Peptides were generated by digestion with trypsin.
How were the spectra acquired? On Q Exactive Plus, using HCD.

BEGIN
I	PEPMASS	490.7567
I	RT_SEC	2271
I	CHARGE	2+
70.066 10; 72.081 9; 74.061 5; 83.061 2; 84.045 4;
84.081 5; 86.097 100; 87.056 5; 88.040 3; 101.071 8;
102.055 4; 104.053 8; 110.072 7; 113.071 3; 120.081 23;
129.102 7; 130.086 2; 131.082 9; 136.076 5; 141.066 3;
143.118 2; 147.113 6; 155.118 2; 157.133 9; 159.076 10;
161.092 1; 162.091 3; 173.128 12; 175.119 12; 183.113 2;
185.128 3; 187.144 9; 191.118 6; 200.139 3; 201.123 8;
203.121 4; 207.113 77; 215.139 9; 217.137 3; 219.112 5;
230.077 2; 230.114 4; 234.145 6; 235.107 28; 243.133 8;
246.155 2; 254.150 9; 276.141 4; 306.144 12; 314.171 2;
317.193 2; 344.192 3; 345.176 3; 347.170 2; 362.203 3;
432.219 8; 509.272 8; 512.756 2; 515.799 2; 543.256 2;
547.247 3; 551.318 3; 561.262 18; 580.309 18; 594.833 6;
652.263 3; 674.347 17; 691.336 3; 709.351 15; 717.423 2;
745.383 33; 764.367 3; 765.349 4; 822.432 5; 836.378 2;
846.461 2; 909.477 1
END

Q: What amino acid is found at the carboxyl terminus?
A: Lysine (K)

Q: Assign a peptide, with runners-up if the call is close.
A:
#1 ASLEAFQSK (prob. 0.99)

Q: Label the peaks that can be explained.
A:
y1+ 147.113
y2+ 234.145
y3+ 362.203
y4+ 509.272
y5+ 580.309
y6+ 709.351
y7+ 822.432
b2+ 159.076
y1-H2O+ 129.102
y1-NH3+ 130.086
y3-H2O+ 344.192
y3-NH3+ 345.176
y6-H2O+ 691.336
b2-H2O+ 141.066
b3-H2O+ 254.150
a2+ 131.082
internal-LEA 314.171
internal-AFQ 347.170
E-H2O immonium 84.045
K-NH3 immonium 84.081
L/I immonium 86.097
Q immonium 101.071
E immonium 102.055
F immonium 120.081

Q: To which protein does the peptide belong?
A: Uncharacterized protein (GL50803_006464, A8B467, Giardia intestinalis), residues 510 to 518.

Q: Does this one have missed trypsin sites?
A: No site was missed.

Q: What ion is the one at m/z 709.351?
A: The peak at m/z 709.351 comes from y6+, that is, the last 6 residues (EAFQSK), charge 1+.

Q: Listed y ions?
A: y1, y2, y3, y4, y5, y6 and y7.